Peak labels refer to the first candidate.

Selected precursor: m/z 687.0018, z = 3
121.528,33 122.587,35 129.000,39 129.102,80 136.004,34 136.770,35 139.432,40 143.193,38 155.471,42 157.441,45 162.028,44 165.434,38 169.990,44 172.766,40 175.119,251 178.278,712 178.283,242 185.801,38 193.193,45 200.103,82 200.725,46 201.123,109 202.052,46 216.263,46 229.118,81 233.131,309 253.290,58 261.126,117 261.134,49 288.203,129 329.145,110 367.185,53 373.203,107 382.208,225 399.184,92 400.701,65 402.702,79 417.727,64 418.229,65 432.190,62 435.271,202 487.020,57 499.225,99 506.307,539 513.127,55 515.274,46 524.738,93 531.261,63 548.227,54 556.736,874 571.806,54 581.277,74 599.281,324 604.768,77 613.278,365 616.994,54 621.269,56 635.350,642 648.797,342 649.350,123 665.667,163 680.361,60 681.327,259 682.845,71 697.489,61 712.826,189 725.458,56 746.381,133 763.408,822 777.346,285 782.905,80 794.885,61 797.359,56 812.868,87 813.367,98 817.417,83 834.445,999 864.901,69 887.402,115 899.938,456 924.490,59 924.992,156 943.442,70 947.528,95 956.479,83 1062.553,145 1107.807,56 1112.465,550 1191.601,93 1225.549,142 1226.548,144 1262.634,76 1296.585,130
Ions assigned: 175.119 is y1 +R, 288.203 is y2 +I, 435.271 is y3 +F, 506.307 is y4 +A, 635.350 is y5 +E, 763.408 is y6 +Q, 382.208 is y6^2, 834.445 is y7 +A, 417.727 is y7^2, 947.528 is y8 +I, 1062.553 is y9 +D, 1191.601 is y10 +E, 1262.634 is y11 +A, 899.938 is y16^2, 956.479 is y17^2 +L, 261.126 is b2 +M(+15.99)L, 432.190 is b4 +GN, 531.261 is b5 +V, 797.359 is b7 +HE, 399.184 is b7^2, 499.225 is b9^2 +AE, 1112.465 is b10 +D, 556.736 is b10^2, 1225.549 is b11 +I, 613.278 is b11^2, 1296.585 is b12 +A, 648.797 is b12^2, 712.826 is b13^2 +Q, 777.346 is b14^2 +E, 812.868 is b15^2 +A, 746.381 is y6-17, 373.203 is y6-18^2, 817.417 is y7-17, 548.227 is b10-17^2, 604.768 is b11-17^2, 233.131 is a2, 665.667 is parent-64^3, 681.327 is parent-17^3, 200.103 is internal AQ, 201.123 is internal DI-28, 229.118 is internal DI, 329.145 is internal AQE, 418.229 is y7^2 13C, 813.367 is b15^2 13C, 1226.548 is b11 13C
Sequence: M(+15.99)LGNVHEAEDIAQEAFIR
Confidence: secure
Alternative assignments: n/a
Modifications: oxidation on M1
Calculated monoisotopic mass: 2057.9840 Da
Precursor mass error: -0.2 ppm
Intensity explained: 72%
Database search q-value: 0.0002
Protein match: ECF RNA polymerase sigma factor SigW (sigW, Q45585)
Precursor neutral mass: 2057.984 Da

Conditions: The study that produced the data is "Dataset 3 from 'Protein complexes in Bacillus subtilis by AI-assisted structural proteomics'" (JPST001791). organism=Bacillus subtilis subsp. subtilis str. 168. Sample conditions: strain: 168; material: cells, soluble proteome; treatment: in-cell crosslinking with DSSO; extract: crosslinked peptides enriched by cation exchange and size exclusion chromatography. The peptides result from digestion with trypsin. Note that the instrument was Orbitrap Fusion Lumos.